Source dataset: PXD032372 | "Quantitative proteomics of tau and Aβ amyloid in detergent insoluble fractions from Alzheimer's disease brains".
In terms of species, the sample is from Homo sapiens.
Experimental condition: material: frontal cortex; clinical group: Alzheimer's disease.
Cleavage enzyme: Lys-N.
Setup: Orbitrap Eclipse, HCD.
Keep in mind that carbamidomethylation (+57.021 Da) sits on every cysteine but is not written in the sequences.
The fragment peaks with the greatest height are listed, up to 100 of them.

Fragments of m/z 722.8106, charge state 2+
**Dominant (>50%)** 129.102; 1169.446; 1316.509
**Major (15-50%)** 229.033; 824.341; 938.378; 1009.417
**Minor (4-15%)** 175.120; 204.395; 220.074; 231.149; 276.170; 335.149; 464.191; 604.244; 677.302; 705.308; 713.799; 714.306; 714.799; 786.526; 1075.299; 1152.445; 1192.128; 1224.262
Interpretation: KFCANTCVECR - 99%
PTMs: only the fixed ones
Elemental formula: C57H93N19O19S3
Monoisotopic mass: 1443.6057 Da
Mass error: +0.6 ppm
Share of listed intensity explained: 65%
Cleavages seen: 8 of 10
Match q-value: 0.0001
Precursor neutral mass: 1443.607 Da
Order taken from the database: T6-V8
Annotation: {"y1": 175.120, "y2": 335.149, "y3": 464.191, "y6": 824.341, "y7": 938.378, "y8": 1009.417, "y9": 1169.446, "y10": 1316.509, "b2": 276.170, "b6-NH3": 705.308, "precursor-H2O^2": 713.799, "precursor-H2O^2 13C": 714.306}